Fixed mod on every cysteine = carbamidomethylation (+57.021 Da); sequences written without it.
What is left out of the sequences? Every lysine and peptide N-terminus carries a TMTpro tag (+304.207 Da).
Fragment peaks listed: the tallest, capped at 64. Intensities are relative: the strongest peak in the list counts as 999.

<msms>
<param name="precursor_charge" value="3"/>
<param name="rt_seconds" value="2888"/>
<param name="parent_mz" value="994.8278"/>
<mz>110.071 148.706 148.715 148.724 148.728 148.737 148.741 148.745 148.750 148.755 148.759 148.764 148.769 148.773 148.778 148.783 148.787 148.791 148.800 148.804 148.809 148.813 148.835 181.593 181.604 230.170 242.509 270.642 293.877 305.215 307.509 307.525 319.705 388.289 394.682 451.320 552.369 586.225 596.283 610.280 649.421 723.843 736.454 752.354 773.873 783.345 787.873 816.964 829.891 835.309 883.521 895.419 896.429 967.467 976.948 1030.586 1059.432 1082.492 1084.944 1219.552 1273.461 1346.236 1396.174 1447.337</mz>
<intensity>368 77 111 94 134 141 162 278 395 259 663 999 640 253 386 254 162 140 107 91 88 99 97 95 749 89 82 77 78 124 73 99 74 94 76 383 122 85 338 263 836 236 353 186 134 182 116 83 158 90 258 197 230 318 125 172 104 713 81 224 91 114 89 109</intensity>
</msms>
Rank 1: GCCTIADHINGATNYFFSPTK (confidence 0.99)
PTMs: only the fixed ones
Molecular formula: C119[13C]14H202N30[15N]4O39S2
Calculated monoisotopic mass: 2981.4661 Da
Precursor error: -1.5 ppm
Matched intensity: 39%
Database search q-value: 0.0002
Protein's organism: Mus musculus
Assigned peaks: 451.32 (y1), 552.37 (y2), 649.42 (y3), 736.45 (y4), 883.52 (y5), 1030.59 (y6), 783.35 (b4), 896.43 (b5), 967.47 (b6), 1082.49 (b7), 1219.55 (b8), 610.28 (b8^2), 723.84 (b10^2), 752.35 (b11^2), 787.87 (b12^2), 895.42 (b14^2), 976.95 (b15^2), 829.89 (b13-NH3^2), 110.07 (immonium H), 305.22 (cleaved tag)

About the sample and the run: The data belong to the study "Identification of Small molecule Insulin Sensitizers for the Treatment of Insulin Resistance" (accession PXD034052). The specimen is from Mus musculus. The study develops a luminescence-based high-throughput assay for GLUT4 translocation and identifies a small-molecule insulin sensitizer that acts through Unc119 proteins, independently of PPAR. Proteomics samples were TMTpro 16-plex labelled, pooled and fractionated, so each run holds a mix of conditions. Reduction, alkylation, SP3 cleanup, trypsin/Lys-C digestion, TMTpro-16plex labelling, pooling, basic pH reverse-phase fractionation (24 fractions, 12 analysed), stage-tip desalting, LC-MS/MS on Orbitrap Eclipse. Recorded for this sample: multiplex: pooled TMTpro-16plex channels of mixed experimental conditions. Proteolysis: trypsin. The peptide ions were fragmented by HCD; the mass spectrometer was Orbitrap Eclipse.